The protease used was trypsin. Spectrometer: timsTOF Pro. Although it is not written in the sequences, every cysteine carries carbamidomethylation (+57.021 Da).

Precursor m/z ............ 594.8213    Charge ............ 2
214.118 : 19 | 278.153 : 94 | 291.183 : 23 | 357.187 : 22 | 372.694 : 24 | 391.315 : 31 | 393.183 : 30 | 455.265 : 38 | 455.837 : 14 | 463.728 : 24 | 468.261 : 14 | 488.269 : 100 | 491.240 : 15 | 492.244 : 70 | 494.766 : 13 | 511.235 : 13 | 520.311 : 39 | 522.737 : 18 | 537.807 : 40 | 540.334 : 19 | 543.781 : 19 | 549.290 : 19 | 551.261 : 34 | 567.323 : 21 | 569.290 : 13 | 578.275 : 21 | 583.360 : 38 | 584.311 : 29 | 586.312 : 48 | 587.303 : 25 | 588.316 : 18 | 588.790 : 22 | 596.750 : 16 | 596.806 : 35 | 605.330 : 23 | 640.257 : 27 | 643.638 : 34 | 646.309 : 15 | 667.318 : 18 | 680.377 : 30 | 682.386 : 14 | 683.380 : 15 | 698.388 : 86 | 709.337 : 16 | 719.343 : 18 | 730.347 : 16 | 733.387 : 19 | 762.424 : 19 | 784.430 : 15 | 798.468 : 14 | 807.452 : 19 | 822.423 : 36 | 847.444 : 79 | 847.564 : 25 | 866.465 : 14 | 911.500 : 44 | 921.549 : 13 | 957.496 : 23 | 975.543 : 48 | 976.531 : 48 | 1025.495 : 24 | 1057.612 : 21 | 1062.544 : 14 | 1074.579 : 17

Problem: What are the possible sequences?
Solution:
#1 NVKNQLVDMK - 99%

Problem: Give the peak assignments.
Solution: {"214.118": "b2", "278.153": "y2", "393.183": "y3", "488.269": "y8++", "492.244": "y4", "537.807": "y9++", "584.311": "b5", "586.312": "parent-NH3++", "588.316": "y5-NH3", "605.330": "y5", "680.377": "b6-NH3", "733.387": "y6", "847.444": "y7", "911.500": "b8", "975.543": "y8", "1025.495": "b9-NH3", "1074.579": "y9"}

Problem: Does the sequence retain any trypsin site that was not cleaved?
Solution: The missed-cleavage count is 1, with no cut after K3.

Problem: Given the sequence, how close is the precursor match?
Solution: Error in ppm: -4.4 (calculated m/z 594.8239).